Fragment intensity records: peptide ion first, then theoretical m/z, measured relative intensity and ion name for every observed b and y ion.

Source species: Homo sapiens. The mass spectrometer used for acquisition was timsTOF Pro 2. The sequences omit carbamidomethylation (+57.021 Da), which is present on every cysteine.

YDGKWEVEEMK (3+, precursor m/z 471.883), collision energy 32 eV
```
278.153  318 [y2]
336.119  547 [b3]
407.196  448 [y3]
464.214  284 [b4]
536.238  478 [y4]
539.766  363 [y8^2+]
568.276  50 [y9^2+]
635.307  1000 [y5]
650.293  104 [b5]
764.349  299 [y6]
779.336  119 [b6]
878.404  104 [b7]
950.429  144 [y7]
```

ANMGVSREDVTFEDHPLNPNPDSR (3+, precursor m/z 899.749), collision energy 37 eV
```
262.151  1000 [y2]
400.188  870 [y7^2+]
505.257  667 [y9^2+]
573.786  553 [y10^2+]
588.274  512 [y5]
631.300  642 [y11^2+]
685.326  333 [y6]
799.369  390 [y7]
819.879  463 [y14^2+]
844.870  561 [b15^2+]
893.397  748 [b16^2+]
912.453  228 [y8]
960.420  488 [b9]
1006.960  342 [b18^2+]
1009.506  398 [y9]
1055.487  512 [b19^2+]
1218.548  431 [b22^2+]
1551.674  293 [b14]
```

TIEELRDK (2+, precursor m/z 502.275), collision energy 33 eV
```
262.140  1000 [y2]
418.241  438 [y3]
531.325  483 [y4]
660.367  910 [y5]
789.410  686 [y6]
902.494  247 [y7]
```

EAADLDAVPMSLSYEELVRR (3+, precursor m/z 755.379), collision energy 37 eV
```
500.235  816 [b5]
526.280  500 [y8^2+]
615.262  847 [b6]
626.338  755 [y10^2+]
672.415  714 [y5]
740.385  775 [y12^2+]
789.919  1000 [y13^2+]
825.438  786 [y14^2+]
882.951  745 [y15^2+]
939.493  306 [y16^2+]
1032.525  521 [y18^2+]
1251.669  490 [y10]
1463.672  704 [b14]
```

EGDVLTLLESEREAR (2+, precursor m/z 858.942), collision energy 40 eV
```
246.156  1000 [y2]
514.251  530 [b5]
531.300  952 [y4]
747.374  361 [y6]
989.501  687 [y8]
1102.585  410 [y9]
1186.584  687 [b11]
```

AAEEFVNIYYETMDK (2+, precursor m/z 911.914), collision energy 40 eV
```
262.140  621 [y2]
393.180  86 [y3]
494.228  552 [y4]
548.235  879 [b5]
623.271  681 [y5]
647.304  862 [b6]
761.346  259 [b7]
786.334  1000 [y6]
874.430  198 [b8]
949.397  491 [y7]
1062.481  440 [y8]
1176.524  457 [y9]
1275.593  259 [y10]
1422.661  78 [y11]
```

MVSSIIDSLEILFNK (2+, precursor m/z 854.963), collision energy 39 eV
```
261.156  649 [y2]
318.148  605 [b3]
405.180  438 [b4]
408.224  781 [y3]
518.264  667 [b5]
521.308  1000 [y4]
631.348  228 [b6]
634.392  562 [y5]
746.375  307 [b7]
763.435  570 [y6]
833.407  290 [b8]
876.519  649 [y7]
963.551  211 [y8]
1078.578  535 [y9]
1188.618  395 [b11]
1191.662  386 [y10]
1304.746  79 [y11]
1391.778  307 [y12]
1478.810  395 [y13]
```

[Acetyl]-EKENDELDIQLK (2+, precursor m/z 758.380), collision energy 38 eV
```
260.197  591 [y2]
300.155  730 [b2]
429.198  417 [b3]
973.520  348 [y8]
1087.563  1000 [y9]
1216.606  400 [y10]
1256.564  409 [b10]
1369.648  374 [b11]
```

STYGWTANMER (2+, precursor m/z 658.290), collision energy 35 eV
```
409.172  822 [b4]
549.245  794 [y4]
620.282  411 [y5]
696.299  329 [b6]
721.330  1000 [y6]
907.409  507 [y7]
964.431  808 [y8]
1127.494  589 [y9]
```

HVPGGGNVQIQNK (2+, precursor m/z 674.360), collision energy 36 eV
```
237.135  1000 [b2]
389.214  231 [y3]
502.298  102 [y4]
505.252  236 [b6]
619.295  307 [b7]
630.357  258 [y5]
718.363  405 [b8]
729.425  89 [y6]
846.422  240 [b9]
900.490  98 [y8]
957.511  49 [y9]
959.506  89 [b10]
1014.533  431 [y10]
1087.564  284 [b11]
1111.585  613 [y11]
```